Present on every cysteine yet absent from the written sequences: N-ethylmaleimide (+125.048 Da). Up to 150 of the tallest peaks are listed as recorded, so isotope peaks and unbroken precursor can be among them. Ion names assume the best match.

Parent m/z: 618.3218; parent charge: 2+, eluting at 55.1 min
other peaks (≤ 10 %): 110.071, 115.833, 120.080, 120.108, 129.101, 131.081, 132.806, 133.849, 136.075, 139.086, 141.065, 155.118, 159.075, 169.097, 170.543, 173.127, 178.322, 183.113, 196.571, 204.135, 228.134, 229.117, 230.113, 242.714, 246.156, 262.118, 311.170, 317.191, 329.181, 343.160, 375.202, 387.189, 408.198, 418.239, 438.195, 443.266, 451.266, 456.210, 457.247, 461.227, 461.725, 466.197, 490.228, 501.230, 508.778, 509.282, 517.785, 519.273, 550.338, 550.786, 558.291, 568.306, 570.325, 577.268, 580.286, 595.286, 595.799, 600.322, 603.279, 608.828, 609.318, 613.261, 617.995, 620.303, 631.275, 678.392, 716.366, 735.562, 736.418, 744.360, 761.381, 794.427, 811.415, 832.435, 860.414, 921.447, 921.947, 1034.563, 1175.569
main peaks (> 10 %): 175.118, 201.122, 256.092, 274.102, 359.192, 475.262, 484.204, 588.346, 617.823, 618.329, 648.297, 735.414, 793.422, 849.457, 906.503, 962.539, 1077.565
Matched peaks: 475.262 -> y5 | 588.346 -> y6 | 849.457 -> y8 | 735.414 -> y7 | 274.102 -> b3 | 256.092 -> b3-H2O | 1077.565 -> y10 | 962.539 -> y9 | 648.297 -> b6 | 359.192 -> a4 | 201.122 -> int. DL-CO | 484.204 -> b5-NH3 | 175.118 -> y1 | 631.275 -> b6-NH3 | 418.239 -> y4 | 317.191 -> y3 | 501.230 -> b5 | 609.318 -> precursor-H2O++ | 387.189 -> b4 | 343.160 -> int. DLN | 159.075 -> b2 | 141.065 -> b2-H2O | 761.381 -> b7 | 120.080 -> immonium F | 131.081 -> a2 | 229.117 -> int. DL | 744.360 -> b7-NH3 | 832.435 -> y8-NH3 | 375.202 -> int. LNF | 246.156 -> y2 | 230.113 -> int. GTA | 228.134 -> int. LN | 620.303 -> a6 | 262.118 -> int. NF | 490.228 -> int. DLNF | 736.418 -> y7 isotope | 457.247 -> y5-H2O
Best candidate: ASDLNFIGTAAR (99%)
Elemental formula: C53H86N16O18
Monoisotopic mass: 1234.6306 Da
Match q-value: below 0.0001
Observed mass: 1234.629 Da
Order taken from the database: A1-S2

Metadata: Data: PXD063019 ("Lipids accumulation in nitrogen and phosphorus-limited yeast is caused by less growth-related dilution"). The study covers Yarrowia lipolytica and Rhodotorula toruloides. Sample details: strain: IFO0880; material: cells; method: label-free data-dependent acquisition, Orbitrap Fusion Lumos. Cleavage enzyme: trypsin. Method used for fragmentation: HCD.